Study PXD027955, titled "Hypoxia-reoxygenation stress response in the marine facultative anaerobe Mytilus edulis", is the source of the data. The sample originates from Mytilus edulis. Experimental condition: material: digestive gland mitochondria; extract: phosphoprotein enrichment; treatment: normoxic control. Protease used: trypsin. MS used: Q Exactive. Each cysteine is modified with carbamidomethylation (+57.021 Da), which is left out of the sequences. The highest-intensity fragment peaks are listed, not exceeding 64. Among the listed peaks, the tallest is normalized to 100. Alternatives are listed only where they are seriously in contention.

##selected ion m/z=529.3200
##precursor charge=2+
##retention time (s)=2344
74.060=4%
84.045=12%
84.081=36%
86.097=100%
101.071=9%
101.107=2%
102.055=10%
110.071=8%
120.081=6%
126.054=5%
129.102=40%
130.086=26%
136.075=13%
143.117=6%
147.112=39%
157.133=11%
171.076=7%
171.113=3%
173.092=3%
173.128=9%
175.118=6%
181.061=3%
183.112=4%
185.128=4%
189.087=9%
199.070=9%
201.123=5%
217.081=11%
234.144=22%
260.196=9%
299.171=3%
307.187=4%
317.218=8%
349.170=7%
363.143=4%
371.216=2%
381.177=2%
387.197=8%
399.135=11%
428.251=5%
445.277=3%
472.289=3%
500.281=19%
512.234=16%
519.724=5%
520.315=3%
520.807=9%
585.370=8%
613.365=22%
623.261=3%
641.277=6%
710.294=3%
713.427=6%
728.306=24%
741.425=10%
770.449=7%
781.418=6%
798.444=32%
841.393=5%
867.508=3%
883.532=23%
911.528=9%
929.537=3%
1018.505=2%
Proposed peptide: RTEIIQGLK, probability 99%
PTMs: none
Chemical formula: C46H84N14O14
Calculated monoisotopic mass: 1056.6291 Da
Share of listed intensity explained: 68%
Backbone bonds with an ion: 6 of 8
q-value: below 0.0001
Stretches of unproven order: R1-E3
Annotation:
- 74.060: imm. T
- 84.045: imm. E-H2O
- 84.081: imm. K-NH3
- 86.097: imm. L/I
- 101.071: imm. Q
- 101.107: imm. K
- 102.055: imm. E
- 129.102: y1-H2O
- 130.086: y1-NH3
- 143.117: int GL-CO
- 147.112: y1
- 171.113: int GL
- 260.196: y2
- 299.171: int IQG
- 307.187: b5 2+
- 317.218: y3
- 371.216: b6 2+
- 387.197: b3
- 428.251: y4-NH3
- 445.277: y4
- 472.289: a4
- 500.281: b4
- 520.315: p-H2O 2+
- 520.807: p-NH3 2+
- 585.370: a5
- 613.365: b5
- 713.427: a6
- 741.425: b6
- 770.449: a7
- 781.418: b7-NH3
- 798.444: b7
- 883.532: a8
- 911.528: b8